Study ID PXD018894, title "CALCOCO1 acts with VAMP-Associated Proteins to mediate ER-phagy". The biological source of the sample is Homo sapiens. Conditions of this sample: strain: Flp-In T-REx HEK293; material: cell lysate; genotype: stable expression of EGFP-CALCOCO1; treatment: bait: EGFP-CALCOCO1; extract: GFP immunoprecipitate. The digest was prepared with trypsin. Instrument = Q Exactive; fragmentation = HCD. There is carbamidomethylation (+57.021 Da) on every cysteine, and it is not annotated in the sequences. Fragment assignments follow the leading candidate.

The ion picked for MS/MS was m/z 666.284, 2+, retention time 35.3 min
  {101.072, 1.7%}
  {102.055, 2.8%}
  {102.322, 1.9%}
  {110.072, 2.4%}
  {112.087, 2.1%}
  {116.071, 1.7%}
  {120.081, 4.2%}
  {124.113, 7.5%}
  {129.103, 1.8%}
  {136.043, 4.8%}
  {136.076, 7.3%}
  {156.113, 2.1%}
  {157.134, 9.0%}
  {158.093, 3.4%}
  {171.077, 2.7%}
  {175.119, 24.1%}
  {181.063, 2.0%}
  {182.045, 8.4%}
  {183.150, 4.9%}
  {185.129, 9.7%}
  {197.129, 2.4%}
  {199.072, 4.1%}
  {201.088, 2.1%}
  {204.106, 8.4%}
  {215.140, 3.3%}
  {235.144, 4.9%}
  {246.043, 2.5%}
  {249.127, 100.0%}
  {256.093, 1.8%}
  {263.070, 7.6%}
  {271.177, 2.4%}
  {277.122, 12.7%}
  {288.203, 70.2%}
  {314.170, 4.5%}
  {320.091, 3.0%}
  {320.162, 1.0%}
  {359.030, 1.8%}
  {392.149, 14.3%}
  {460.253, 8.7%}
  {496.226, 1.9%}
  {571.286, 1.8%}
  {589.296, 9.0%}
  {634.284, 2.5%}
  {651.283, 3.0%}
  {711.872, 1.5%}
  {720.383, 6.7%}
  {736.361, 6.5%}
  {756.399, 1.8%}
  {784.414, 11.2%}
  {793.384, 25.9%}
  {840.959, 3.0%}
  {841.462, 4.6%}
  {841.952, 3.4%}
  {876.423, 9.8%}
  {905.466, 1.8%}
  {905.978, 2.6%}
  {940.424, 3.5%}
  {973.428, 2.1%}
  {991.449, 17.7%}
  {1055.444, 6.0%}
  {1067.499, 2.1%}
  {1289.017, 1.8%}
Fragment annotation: 175.119 y1 +R; 288.203 y2 +I; 460.253 y4 +GD; 589.296 y5 +E; 736.361 y6 +F; 793.384 y7 +G; 940.424 y8 +M[Oxidation]; 1055.444 y9 +D; 277.122 b2 +M[Dioxidation]I; 392.149 b3 +D; 158.093 y1-NH3; 271.177 y2-NH3; 571.286 y5-H2O; 876.423 y8-CH4SO; 991.449 y9-CH4SO; 136.043 a1; 249.127 a2; 634.284 p-CH4SO²⁺; 263.070 int. DM[Oxidation]; 320.091 int. DM[Oxidation]G; 102.055 imm E; 112.087 imm R-NH3; 120.081 imm F
Peptide call: M[Dioxidation]IDM[Oxidation]GFEGDIR
ID confidence: strong, 85%
Mods: dioxidation on M1 and oxidation on M4; Formula: C54H86N14O21S2; Calculated monoisotopic mass: 1330.5533 Da; Explained intensity: 70%; Cleavages seen: 8 of 10; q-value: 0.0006; Species: Homo sapiens; Order not shown by the fragments: M1-I2, G8-D9